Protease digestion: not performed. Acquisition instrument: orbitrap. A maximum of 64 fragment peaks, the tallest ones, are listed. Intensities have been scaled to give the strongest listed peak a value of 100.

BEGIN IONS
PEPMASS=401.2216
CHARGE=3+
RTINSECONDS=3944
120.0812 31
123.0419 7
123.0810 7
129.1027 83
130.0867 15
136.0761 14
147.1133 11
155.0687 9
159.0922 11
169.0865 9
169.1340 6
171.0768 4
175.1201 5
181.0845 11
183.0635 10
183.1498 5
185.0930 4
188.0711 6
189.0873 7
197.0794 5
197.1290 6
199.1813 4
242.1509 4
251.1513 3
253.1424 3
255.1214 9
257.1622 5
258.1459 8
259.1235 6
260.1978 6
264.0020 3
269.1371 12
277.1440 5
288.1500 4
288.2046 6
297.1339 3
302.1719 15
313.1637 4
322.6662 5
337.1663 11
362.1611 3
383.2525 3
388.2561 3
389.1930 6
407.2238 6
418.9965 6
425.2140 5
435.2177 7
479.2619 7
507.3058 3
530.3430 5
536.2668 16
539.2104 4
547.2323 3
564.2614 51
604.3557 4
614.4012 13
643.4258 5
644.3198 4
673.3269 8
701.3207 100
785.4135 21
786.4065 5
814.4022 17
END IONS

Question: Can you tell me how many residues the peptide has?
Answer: Peptide length = 9 residues.

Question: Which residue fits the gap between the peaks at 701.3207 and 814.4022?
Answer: Subtraction gives 113.0815, which matches the residue mass of leucine or isoleucine (L/I) (113.0841).

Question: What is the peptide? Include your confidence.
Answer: RMFEHLLQK (high, 99%)

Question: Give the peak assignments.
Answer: 147.1133 = y1 | 388.2561 = y3 | 288.1500 = b2 | 435.2177 = b3 | 564.2614 = b4 | 701.3207 = b5 | 814.4022 = b6 | 129.1027 = y1-18 | 130.0867 = y1-17 | 257.1622 = y2-18 | 258.1459 = y2-17 | 547.2323 = b4-17 | 407.2238 = a3 | 536.2668 = a4 | 673.3269 = a5 | 786.4065 = a6 | 120.0812 = Imm-F

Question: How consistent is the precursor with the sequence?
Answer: Theory gives m/z 401.2219; the error is then -0.6 ppm.

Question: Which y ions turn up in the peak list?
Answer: y1 and y3.

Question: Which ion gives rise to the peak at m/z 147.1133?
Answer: The annotation at m/z 147.1133 is y1, which stands for the last residue (K), charge 1+.